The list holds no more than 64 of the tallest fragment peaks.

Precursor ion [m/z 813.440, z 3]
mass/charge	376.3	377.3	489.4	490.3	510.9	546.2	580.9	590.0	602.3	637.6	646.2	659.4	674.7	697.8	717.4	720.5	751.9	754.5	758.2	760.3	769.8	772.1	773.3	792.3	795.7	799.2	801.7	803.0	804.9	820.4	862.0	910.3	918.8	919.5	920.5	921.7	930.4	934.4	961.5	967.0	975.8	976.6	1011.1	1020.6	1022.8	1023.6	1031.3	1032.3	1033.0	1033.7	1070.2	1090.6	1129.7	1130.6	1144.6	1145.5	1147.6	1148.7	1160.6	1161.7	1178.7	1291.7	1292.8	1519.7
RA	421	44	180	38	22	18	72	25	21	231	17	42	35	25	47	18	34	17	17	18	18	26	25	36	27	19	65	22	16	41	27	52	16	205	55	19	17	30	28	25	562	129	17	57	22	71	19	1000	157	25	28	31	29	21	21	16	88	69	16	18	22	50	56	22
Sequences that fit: {"[TMT6plex]-AIDQYVTGTIGEDEDLIK[TMT6plex]": "very strong, 99%"}
Molecular formula: C102[13C]8H178N22[15N]2O37
Calculated monoisotopic mass: 2437.2994 Da
Backbone bonds with an ion: 11 of 17
Protein match: Bifunctional purine biosynthesis protein ATIC (ATIC, P31939)
Residues: 490-507
Organism: Homo sapiens
Peak identities:
376.3  y1
377.3  y1 isotope
489.4  y2
490.3  y2 isotope
580.9  b9-H2O^2
590.0  b9^2
602.3  y3
637.6  b10-H2O^2
717.4  y4
820.4  b5
919.5  b6
920.5  b6 isotope
961.5  y6
975.8  b16^2
1020.6  b7
1032.3  b17^2
1090.6  y7
1147.6  y8
1148.7  y8 isotope
1178.7  b9
1291.7  b10
1519.7  y12

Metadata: Biological source: Homo sapiens. Recorded for this sample: fraction: 18. The digest was prepared with trypsin. These are CID spectra acquired on Orbitrap Fusion Lumos. Fragment tolerance: 0.5 m/z.